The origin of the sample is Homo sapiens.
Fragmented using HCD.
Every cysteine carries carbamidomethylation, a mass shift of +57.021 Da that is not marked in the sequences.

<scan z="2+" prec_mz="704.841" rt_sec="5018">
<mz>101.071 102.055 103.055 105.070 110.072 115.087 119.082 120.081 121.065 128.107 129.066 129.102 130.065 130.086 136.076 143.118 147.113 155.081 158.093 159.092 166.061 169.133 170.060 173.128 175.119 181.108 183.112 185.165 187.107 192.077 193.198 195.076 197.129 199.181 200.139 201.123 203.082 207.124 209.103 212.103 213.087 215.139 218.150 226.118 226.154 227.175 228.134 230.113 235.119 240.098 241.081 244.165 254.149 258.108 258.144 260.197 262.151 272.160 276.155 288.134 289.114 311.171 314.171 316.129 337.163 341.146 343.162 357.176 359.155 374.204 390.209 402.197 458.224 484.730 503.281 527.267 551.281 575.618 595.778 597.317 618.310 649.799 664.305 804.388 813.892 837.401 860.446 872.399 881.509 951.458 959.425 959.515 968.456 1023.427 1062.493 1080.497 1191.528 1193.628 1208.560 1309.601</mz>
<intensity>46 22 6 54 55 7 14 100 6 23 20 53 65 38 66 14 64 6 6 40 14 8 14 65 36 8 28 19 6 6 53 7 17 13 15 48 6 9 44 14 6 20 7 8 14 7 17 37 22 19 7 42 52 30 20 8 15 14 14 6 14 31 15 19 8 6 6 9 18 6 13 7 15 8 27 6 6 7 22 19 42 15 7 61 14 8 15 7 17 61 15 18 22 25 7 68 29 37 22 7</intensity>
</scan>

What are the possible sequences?
VTQEFWDNLEK
P(correct): 0.99
Other candidates: n/a

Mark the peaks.
ion	m/z
Q immonium	101.071
E immonium	102.055
F immonium	120.081
y1-H2O	129.102
y1-NH3	130.086
y1	147.113
W immonium	159.092
a2	173.128
b2-H2O	183.112
b2	201.123
y2-H2O	258.144
y2	276.155
b3-H2O	311.171
internal TQE-H2O	341.146
internal DNL	343.162
internal NLE	357.176
internal TQE	359.155
b4	458.224
y4	503.281
y9-H2O++	595.778
y5	618.310
y6	804.388
y7	951.458
y8-H2O	1062.493
y8	1080.497
y9-NH3	1191.528
y9	1208.560
y10	1309.601

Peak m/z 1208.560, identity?
The m/z 1208.560 peak is y9, meaning the last 9 residues (QEFWDNLEK), charge 1+.

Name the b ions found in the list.
b2 and b4.

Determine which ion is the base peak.
Identity of m/z 120.081: F immonium - the immonium ion of phenylalanine.

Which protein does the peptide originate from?
Apolipoprotein A-I (APOA1, P02647), residues 91 to 101.